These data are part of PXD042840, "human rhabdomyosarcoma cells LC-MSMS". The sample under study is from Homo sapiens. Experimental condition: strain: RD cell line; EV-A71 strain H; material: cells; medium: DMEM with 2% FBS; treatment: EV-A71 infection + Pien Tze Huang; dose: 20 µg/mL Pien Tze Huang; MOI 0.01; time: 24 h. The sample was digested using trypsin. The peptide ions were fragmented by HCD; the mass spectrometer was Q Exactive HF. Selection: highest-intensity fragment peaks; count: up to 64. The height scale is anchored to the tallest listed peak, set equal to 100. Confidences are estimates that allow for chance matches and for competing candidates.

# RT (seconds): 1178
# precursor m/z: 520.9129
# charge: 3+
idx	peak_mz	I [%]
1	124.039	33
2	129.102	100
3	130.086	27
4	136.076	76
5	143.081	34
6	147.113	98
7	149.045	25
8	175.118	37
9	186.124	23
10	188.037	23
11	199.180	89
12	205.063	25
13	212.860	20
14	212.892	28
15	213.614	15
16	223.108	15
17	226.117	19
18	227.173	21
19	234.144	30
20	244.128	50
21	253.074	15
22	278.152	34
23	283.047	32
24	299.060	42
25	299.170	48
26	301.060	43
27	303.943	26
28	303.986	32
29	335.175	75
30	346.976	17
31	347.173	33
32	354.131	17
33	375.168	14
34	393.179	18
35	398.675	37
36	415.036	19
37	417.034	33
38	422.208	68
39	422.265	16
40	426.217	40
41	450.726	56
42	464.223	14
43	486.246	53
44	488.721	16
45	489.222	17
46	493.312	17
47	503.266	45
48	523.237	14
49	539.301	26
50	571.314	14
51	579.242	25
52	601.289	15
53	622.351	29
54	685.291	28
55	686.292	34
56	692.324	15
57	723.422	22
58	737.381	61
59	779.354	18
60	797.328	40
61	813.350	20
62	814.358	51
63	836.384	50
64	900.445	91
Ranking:
1. C(+39.99)HTTHSMALIHNR 30%
Identified fragments: 175.12 [y(1)+], 213.61 [y(3)++], 253.07 [a(2)+], 354.13 [b(6)++], 426.22 [y(3)+], 539.30 [y(4)+], 685.29 [b(12)-NH3++], 723.42 [y(6)+]